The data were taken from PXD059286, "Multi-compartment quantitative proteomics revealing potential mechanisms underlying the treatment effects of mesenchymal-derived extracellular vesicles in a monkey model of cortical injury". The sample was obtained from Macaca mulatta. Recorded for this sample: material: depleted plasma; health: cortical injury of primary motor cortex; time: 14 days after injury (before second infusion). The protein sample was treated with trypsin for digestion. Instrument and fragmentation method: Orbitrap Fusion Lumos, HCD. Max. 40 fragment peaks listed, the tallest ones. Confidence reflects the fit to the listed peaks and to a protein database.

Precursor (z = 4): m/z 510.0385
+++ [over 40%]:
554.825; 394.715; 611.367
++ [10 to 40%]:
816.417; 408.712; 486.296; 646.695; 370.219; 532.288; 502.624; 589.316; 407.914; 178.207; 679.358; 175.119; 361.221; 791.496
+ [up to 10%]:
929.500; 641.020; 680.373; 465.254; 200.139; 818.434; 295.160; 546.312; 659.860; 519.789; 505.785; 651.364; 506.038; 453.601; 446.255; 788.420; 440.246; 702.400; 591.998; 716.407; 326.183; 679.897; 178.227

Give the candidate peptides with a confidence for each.
VFREFHLHLRLPMSVR, very strong, 99%

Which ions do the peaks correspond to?
y1: 175.119
y3: 361.221
y5: 589.316
y5^2: 295.160
y6: 702.400
y8^2: 486.296
y9^2: 554.825
y9^3: 370.219
y10^2: 611.367
y10^3: 407.914
y11^2: 679.897
y11^3: 453.601
y12^3: 502.624
y15^3: 646.695
b4: 532.288
b5: 679.358
b6: 816.417
b6^2: 408.712
b7: 929.500
b7^2: 465.254
y9-17^2: 546.312
b10-17^2: 659.860
b11-17^2: 716.407
a5: 651.364
a6: 788.420
precursor-17^4: 505.785
precursor-17^4+i: 506.038

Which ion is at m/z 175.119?
The ion at m/z 175.119 is y1, corresponding to the last residue (R), charge 1+.